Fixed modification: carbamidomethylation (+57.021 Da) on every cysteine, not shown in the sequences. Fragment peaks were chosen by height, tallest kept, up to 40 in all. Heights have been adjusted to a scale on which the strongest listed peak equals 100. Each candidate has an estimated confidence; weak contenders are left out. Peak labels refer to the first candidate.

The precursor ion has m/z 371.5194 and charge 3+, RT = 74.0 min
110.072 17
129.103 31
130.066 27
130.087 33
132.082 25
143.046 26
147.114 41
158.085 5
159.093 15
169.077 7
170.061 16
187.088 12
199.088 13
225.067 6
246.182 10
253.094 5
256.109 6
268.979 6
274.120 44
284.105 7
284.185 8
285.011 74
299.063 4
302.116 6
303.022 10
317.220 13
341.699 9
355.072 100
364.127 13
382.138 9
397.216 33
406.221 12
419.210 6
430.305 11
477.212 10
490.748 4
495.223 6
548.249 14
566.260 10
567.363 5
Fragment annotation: 147.114 (y1) | 246.182 (y2) | 317.220 (y3) | 430.305 (y4) | 567.363 (y5) | 284.185 (y5^2+) | 341.699 (y6^2+) | 406.221 (y7^2+) | 302.116 (b2) | 129.103 (y1-H2O) | 130.087 (y1-NH3) | 397.216 (y7-H2O^2+) | 490.748 (y8-NH3^2+) | 284.105 (b2-H2O) | 274.120 (a2) | 364.127 (int EDH-H2O) | 382.138 (int EDH) | 495.223 (int EDHL) | 110.072 (H immonium) | 159.093 (W immonium)
Candidates, best first:
1. N(+0.98)WEDHLAVK (prob. 99%)
Modifications: deamidation on N1
Calculated mass: 1111.5298 Da
From protein: Putative heat shock protein HSP 90-alpha A5 (HSP90AA5P, Q58FG0)
Location: 143-151
Precursor neutral mass: 1111.536 Da

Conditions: Biological source: Homo sapiens. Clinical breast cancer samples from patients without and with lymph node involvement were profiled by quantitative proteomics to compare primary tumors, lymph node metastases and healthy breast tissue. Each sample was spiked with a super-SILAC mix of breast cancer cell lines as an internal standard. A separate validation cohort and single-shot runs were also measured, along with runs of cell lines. Sample conditions: material: cell line. MS2 fragmentation method: HCD.